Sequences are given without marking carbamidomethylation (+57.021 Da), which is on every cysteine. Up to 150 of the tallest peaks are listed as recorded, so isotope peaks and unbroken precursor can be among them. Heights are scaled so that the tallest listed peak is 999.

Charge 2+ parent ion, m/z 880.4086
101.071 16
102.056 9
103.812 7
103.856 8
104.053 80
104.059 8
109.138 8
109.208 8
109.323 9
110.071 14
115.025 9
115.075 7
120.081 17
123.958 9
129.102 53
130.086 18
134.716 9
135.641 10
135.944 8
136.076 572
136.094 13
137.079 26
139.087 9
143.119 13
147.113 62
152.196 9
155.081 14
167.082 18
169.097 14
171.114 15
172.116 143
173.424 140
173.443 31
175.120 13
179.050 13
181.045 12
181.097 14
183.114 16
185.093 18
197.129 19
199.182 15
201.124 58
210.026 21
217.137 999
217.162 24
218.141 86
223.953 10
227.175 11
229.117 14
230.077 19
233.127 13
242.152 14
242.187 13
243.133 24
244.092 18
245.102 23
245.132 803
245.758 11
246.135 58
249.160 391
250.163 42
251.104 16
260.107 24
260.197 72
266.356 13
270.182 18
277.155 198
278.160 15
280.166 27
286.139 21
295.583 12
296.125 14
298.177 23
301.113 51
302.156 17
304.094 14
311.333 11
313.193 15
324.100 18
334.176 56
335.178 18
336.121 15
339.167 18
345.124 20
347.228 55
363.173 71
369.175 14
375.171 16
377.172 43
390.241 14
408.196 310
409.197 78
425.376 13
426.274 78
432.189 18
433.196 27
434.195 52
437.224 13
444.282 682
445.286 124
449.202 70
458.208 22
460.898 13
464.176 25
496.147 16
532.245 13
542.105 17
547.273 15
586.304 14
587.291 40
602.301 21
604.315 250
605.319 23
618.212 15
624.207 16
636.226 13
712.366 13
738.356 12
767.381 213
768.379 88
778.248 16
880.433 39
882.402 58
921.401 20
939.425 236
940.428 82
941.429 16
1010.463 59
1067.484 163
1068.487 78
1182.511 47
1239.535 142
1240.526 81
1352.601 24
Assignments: 147.113 is y1 +K; 260.197 is y2 +L; 347.228 is y3 +S; 444.282 is y4 +P; 604.315 is y5 +C; 767.381 is y6 +Y; 882.402 is y7 +D; 939.425 is y8 +G; 1010.463 is y9 +A; 1067.484 is y10 +G; 1182.511 is y11 +D; 1239.535 is y12 +G; 245.132 is b2 +MI; 408.196 is b3 +Y; 129.102 is y1-H2O; 130.086 is y1-NH3; 242.187 is y2-H2O; 426.274 is y4-H2O; 586.304 is y5-H2O; 587.291 is y5-NH3; 217.137 is a2; 143.119 is internal LG-CO; 167.082 is internal PS-H2O; 171.114 is internal LG; 183.114 is internal SL-H2O; 185.093 is internal PS; 201.124 is internal SL; 230.077 is internal GDG; 244.092 is internal DGA; 249.160 is internal IY-CO; 277.155 is internal IY; 280.166 is internal PSL-H2O; 286.139 is internal LGD; 298.177 is internal PSL; 301.113 is internal GDGA; 324.100 is internal YC; 334.176 is internal YLG; 336.121 is internal GDY; 345.124 is internal CPS; 390.241 is internal IYL; 449.202 is internal YLGD; 458.208 is internal CPSL; 496.147 is internal GDYC; 104.053 is immonium M; 136.076 is immonium Y; 137.079 is immonium Y isotope; 218.141 is a2 isotope; 246.135 is b2 isotope; 250.163 is internal IY-CO isotope; 278.160 is internal IY isotope; 335.178 is internal YLG isotope; 409.197 is b3 isotope; 445.286 is y4 isotope; 605.319 is y5 isotope; 768.379 is y6 isotope; 940.428 is y8 isotope; 941.429 is y8 2nd isotope; 1068.487 is y10 isotope
Candidate: MIYLGDGAGDYCPSLK
Confidence: almost certain
Other contenders: n/a
Theoretical neutral mass: 1758.7957 Da; Bonds covered: 14 of 15; Measured neutral mass: 1758.803 Da

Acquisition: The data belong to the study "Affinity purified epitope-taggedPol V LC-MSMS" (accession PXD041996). Sampled organism(s): Arabidopsis thaliana. Sample details: strain: T87 cell line; material: cultured cells; genotype: stably expressing 3xFLAG-10xHis-NRPE1 and GFP; extract: anti-FLAG affinity purified Pol V complex; medium: JPL3 medium. Digest: trypsin. MS/MS on Q Exactive, fragmentation by HCD.